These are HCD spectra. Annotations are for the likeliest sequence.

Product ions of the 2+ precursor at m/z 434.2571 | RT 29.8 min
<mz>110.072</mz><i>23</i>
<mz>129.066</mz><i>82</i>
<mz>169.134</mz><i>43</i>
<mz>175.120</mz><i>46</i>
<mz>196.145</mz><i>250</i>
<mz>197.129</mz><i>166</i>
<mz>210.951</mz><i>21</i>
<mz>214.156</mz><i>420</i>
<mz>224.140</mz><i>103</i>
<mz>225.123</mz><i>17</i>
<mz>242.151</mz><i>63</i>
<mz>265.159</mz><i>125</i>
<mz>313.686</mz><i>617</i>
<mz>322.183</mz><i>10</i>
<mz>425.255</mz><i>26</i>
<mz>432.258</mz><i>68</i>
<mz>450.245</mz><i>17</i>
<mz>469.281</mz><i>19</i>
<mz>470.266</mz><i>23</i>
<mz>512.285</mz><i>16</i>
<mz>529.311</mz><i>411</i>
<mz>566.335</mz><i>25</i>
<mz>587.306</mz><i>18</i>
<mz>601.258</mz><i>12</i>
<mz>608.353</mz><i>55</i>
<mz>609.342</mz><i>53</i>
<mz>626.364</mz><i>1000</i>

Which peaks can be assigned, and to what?
175.12 is y(1); 432.26 is y(4); 529.31 is y(5); 265.16 is y(5)++; 626.36 is y(6); 313.69 is y(6)++; 242.15 is b(2); 512.29 is y(5)-NH3; 608.35 is y(6)-H2O; 609.34 is y(6)-NH3; 224.14 is b(2)-H2O; 225.12 is b(2)-NH3; 214.16 is a(2); 425.26 is prec-H2O++

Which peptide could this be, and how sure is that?
QIPPGSLR
How sure: fairly high

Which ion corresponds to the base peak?
It is y(6) at m/z 626.364: the last 6 residues (PPGSLR), charge 1+.

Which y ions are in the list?
y1, y4, y5 and y6.

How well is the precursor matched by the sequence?
Since the calculated m/z is 434.2560, the error works out to +2.6 ppm.